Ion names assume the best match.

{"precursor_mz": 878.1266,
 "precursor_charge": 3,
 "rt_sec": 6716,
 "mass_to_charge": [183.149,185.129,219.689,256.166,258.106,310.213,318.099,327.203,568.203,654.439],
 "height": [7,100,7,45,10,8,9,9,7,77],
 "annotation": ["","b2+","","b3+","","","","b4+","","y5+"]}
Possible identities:
1. ALAADSDILLM[+15.9949]DEAFSALDPLIRR: possible, 60%
Observed mass: 2631.358 Da

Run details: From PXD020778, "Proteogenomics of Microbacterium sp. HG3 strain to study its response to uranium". The origin of the sample is Microbacterium sp. Recorded for this sample: strain: HG3. Peptides were generated by digestion with trypsin. Instrument for these spectra: Q Exactive HF.